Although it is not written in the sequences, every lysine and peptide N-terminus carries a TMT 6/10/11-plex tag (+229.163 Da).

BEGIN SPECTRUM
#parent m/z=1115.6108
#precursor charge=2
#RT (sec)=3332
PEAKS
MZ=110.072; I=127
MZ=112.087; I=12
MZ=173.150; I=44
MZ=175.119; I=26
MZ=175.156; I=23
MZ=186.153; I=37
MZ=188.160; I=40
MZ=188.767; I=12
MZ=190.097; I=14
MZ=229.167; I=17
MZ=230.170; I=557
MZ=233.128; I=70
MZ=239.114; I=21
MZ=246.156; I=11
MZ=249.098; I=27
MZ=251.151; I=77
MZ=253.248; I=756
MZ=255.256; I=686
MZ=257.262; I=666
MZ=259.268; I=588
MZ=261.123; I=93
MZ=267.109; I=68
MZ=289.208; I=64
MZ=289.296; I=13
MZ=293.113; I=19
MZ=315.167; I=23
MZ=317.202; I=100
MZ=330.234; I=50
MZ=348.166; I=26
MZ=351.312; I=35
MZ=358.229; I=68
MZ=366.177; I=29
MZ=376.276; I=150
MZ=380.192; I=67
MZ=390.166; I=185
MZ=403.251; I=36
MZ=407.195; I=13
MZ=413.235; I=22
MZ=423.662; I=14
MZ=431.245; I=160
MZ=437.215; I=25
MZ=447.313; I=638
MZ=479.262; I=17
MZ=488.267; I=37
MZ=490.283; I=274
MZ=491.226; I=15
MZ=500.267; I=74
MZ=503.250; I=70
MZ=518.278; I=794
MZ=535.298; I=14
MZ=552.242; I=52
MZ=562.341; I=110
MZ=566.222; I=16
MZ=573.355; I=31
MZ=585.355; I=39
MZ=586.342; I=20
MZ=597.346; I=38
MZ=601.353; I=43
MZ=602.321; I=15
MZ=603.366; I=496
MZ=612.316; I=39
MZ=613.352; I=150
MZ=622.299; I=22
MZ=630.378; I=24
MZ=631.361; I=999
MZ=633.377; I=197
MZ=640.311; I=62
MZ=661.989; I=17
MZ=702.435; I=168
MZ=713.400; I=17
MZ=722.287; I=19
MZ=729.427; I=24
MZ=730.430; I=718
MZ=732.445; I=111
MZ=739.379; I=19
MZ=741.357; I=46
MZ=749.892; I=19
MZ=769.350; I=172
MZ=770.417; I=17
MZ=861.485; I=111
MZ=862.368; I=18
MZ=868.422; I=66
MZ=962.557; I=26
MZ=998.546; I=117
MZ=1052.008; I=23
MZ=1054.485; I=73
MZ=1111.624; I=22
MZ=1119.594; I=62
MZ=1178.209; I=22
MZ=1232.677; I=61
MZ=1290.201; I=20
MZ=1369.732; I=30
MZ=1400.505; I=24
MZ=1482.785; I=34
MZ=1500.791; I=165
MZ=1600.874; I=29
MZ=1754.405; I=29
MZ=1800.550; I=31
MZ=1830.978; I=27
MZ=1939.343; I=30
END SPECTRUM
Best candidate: SNSLVPYELHEVADAK - near certain
Mods: only the fixed ones | Elemental formula: C94[13C]8H162N22[15N]2O31 | Mass error: +1.1 ppm | Explained intensity: 65% | Bonds covered: 13 of 15 | Protein: Cysteine proteinase inhibitor (KIW84_044763, A0A9D4XGY3) | Species: Pisum sativum | Neutral mass: 2229.207 Da | Order not fixed by the main ion series: P6-E8
Marked peaks: [(110.072, "imm. H"), (230.170, "cleaved tag"), (233.128, "int. PY-CO"), (239.114, "int. HE-CO"), (249.098, "int. HE-H2O"), (251.151, "int. LH"), (261.123, "int. PY"), (267.109, "int. HE"), (289.208, "a(1)"), (293.113, "int. YE"), (315.167, "int. NSL"), (317.202, "b(1)"), (348.166, "int. HEV-H2O"), (366.177, "int. HEV"), (376.276, "y(1)"), (380.192, "int. ELH"), (390.166, "int. PYE"), (403.251, "a(2)"), (413.235, "b(2)-H2O"), (431.245, "b(2)"), (437.215, "int. HEVA"), (447.313, "y(2)"), (479.262, "int. LHEV"), (490.283, "a(3)"), (500.267, "b(3)-H2O"), (503.250, "int. PYEL"), (518.278, "b(3)"), (562.341, "y(3)"), (603.366, "a(4)"), (613.352, "b(4)-H2O"), (631.361, "b(4)"), (633.377, "y(4)"), (640.311, "int. PYELH"), (702.435, "a(5)"), (713.400, "b(5)-NH3"), (730.430, "b(5)"), (732.445, "y(5)"), (749.892, "b(11)(2+)"), (769.350, "int. PYELHE"), (861.485, "y(6)"), (998.546, "y(7)"), (1111.624, "y(8)"), (1119.594, "b(8)"), (1232.677, "b(9)"), (1369.732, "b(10)"), (1482.785, "y(11)-H2O"), (1500.791, "y(11)")]

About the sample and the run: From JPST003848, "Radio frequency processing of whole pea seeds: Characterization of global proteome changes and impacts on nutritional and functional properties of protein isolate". Material from Lathyrus oleraceus subsp. oleraceus was analysed. Sample details: material: seed protein isolate. The protein sample was treated with trypsin for digestion. The peptides were measured on Q Exactive.